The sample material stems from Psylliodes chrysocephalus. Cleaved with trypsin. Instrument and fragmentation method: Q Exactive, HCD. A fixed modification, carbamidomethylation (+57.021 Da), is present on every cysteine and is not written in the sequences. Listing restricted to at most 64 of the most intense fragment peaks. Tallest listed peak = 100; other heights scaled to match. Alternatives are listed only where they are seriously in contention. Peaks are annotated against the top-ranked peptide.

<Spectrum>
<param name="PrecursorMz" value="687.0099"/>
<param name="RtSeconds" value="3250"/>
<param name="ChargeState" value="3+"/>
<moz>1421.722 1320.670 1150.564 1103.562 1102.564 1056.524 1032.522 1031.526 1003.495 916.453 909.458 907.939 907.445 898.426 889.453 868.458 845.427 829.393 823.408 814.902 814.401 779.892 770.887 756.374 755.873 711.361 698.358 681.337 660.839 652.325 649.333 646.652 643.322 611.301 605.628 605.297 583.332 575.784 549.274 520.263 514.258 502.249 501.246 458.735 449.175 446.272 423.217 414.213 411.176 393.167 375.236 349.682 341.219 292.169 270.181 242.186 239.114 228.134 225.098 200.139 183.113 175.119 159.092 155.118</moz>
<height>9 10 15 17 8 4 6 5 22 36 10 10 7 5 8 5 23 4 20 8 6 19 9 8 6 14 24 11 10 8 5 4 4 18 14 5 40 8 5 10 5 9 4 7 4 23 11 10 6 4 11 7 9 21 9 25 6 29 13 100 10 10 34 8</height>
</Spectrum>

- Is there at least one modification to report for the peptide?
  The answer is no.

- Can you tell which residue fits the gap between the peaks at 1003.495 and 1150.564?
  The difference is 147.069, which corresponds to phenylalanine (F), residue mass 147.068.

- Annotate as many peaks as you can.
  imm(W)	159.092
y1	175.119
a2	200.139
SH internal	225.098
b2	228.134
HT internal	239.114
y5^2+	292.169
y6^2+	349.682
y3	375.236
WSH-H2O internal	393.167
WSH internal	411.176
b3	414.213
y7^2+	423.217
y4	446.272
y8^2+	458.735
b4	501.246
y9^2+	502.249
y15^3+	549.274
y10^2+	575.784
y5	583.332
y16^3+	611.301
y12-NH3^2+	652.325
y12^2+	660.839
b12^2+	681.337
y6	698.358
y13^2+	711.361
y14-H2O^2+	770.887
y14^2+	779.892
y15-H2O^2+	814.401
y15-NH3^2+	814.902
y15^2+	823.408
y7	845.427
y16-H2O^2+	907.445
y16-NH3^2+	907.939
b8	909.458
y9	1003.495
b9	1056.524
y10	1150.564
y12	1320.670
y13	1421.722

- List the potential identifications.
  NIWSHTGLFSAFDHASIR
Match probability: 99%